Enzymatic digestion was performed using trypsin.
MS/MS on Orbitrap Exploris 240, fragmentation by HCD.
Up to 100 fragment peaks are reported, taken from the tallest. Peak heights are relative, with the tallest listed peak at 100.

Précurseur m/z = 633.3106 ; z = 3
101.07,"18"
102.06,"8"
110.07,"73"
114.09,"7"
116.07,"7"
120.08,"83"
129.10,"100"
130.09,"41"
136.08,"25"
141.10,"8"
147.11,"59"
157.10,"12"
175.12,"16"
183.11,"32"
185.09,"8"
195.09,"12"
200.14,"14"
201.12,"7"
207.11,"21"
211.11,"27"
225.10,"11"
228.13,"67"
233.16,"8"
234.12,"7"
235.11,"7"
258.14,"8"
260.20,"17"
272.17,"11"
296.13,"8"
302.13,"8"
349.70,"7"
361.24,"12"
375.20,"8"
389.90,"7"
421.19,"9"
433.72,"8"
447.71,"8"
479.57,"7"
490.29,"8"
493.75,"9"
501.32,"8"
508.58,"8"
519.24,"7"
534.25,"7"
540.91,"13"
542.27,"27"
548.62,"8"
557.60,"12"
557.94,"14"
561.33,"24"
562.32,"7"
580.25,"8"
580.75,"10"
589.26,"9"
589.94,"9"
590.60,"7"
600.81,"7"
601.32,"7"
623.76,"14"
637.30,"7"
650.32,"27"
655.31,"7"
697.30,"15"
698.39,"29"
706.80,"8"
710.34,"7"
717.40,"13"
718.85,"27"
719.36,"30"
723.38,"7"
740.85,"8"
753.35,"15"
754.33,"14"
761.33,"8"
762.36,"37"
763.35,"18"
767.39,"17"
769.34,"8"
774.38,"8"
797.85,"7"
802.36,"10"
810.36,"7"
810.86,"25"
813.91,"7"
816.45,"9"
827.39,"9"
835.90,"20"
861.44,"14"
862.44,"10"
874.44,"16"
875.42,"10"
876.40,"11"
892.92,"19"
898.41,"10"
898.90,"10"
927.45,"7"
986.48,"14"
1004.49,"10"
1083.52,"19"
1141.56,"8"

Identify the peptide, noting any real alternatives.
1) LNFSHGTHE(+14.02)YHAETIK - good, 90%

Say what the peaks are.
- 147.11: y1
- 260.20: y2
- 361.24: y3
- 490.29: y4
- 561.33: y5
- 698.39: y6
- 349.70: y6^2
- 861.44: y7
- 1141.56: y9
- 650.32: y11^2
- 718.85: y12^2
- 762.36: y13^2
- 508.58: y13^3
- 835.90: y14^2
- 557.60: y14^3
- 892.92: y15^2
- 228.13: b2
- 375.20: b3
- 447.71: b8^2
- 519.24: b9^2
- 769.34: b13^2
- 129.10: y1-H2O
- 130.09: y1-NH3
- 493.75: y8-H2O^2
- 710.34: y12-NH3^2
- 753.35: y13-H2O^2
- 827.39: y14-NH3^2
- 211.11: b2-NH3
- 810.86: b14-H2O^2
- 200.14: a2
- 195.09: HG internal
- 207.11: FS-CO internal
- 225.10: SH internal
- 235.11: FS internal
- 296.13: HGT internal
- 302.13: AET internal
- 102.06: immonium E
- 110.07: immonium H
- 120.08: immonium F
- 136.08: immonium Y
- 557.94: y14^3 iso1